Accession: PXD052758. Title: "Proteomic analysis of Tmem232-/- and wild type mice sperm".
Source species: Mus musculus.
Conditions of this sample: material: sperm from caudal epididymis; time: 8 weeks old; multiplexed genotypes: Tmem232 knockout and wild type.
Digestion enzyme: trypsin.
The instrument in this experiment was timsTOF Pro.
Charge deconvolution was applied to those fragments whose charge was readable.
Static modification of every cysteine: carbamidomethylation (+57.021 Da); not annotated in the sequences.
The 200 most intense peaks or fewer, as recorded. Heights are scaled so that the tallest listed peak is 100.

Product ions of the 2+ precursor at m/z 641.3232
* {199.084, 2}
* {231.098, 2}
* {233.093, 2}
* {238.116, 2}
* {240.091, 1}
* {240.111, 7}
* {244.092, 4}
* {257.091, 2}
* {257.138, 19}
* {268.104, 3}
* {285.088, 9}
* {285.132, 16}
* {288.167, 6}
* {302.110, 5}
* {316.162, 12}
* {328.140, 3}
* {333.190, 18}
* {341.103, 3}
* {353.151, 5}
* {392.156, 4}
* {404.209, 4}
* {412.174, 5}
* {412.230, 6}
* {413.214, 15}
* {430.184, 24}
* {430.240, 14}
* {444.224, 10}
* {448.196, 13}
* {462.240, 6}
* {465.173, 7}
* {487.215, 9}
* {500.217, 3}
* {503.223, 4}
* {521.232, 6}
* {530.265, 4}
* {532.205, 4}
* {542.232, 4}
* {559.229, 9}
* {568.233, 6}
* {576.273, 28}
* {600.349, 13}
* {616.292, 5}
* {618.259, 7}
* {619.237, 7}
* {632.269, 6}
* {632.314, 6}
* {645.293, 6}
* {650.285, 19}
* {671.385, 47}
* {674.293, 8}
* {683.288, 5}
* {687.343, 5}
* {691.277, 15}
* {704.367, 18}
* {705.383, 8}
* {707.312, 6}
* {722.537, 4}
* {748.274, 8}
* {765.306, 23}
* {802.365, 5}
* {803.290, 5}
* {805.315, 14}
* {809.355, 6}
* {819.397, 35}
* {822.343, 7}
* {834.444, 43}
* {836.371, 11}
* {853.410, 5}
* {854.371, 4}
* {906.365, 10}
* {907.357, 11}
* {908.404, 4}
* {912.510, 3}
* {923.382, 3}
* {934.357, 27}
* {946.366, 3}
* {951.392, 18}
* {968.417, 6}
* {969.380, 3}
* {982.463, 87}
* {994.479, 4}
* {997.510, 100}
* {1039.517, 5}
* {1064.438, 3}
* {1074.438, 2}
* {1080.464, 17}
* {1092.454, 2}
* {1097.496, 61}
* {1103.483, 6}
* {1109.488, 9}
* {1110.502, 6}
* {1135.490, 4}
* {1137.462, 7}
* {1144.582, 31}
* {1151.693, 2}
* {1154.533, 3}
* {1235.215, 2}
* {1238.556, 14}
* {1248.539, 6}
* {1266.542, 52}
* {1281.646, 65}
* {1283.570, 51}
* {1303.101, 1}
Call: HFYYAAVPSAR
ID confidence: 99%
Chemical formula: C61H84N16O15
Calculated monoisotopic mass: 1280.6302 Da
Explained intensity: 34%
Bond coverage: 7 of 10
Ions assigned: a2 (257.138), b2 (285.132), y3-NH3 (316.162), y3 (333.190), y4-H2O (412.230), y4-NH3 (413.214), b3-H2O (430.184), y4 (430.240), b3 (448.196), y6 (600.349), precursor-H2O^2+ (632.314), y7 (671.385), y8 (834.444), y9 (997.510), y10 (1144.582), precursor (1281.646)